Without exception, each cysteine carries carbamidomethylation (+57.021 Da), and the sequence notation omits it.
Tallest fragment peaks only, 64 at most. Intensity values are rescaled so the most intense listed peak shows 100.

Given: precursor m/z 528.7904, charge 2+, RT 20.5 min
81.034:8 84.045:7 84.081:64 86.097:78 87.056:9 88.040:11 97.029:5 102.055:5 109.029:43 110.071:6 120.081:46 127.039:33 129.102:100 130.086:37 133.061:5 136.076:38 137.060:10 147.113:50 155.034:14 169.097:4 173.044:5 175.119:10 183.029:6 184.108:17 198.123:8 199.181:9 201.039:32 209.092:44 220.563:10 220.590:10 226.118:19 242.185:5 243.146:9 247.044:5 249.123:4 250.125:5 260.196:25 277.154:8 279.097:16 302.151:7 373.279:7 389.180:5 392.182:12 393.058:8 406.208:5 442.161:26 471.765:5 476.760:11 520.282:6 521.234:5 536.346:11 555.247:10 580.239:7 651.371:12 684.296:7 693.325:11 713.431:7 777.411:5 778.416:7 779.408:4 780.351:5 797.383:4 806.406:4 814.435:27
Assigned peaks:
ion	m/z
y1	147.113
y2	260.196
y3	373.279
y4	536.346
y5	651.371
y6	814.435
y7^2	471.765
b2	243.146
b3	406.208
b4	521.234
b5	684.296
b6	797.383
y1-18	129.102
y1-17	130.086
y2-18	242.185
b2-17	226.118
b3-17	389.180
b6-17	780.351
a1	87.056
precursor-17^2	520.282
int. DYL	392.182
int. YDY	442.161
int. YDYL	555.247
imm. K-17	84.081
imm. L/I	86.097
imm. D	88.040
imm. Y	136.076
Hits: {"NKYDYLLK": 0.99}
Modifications: none
Elemental formula: C50H77N11O14
Error: +1.0 ppm
Explained intensity: 57%
Cleavages seen: 7 of 7
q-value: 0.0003
Precursor neutral mass: 1055.566 Da
Order not fixed by the main ion series: none

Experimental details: The biological source of the sample is Plasmodium falciparum 3D7. Proteins were proteolysed with trypsin. Peptides were fragmented with HCD and the spectra were recorded on Q Exactive HF.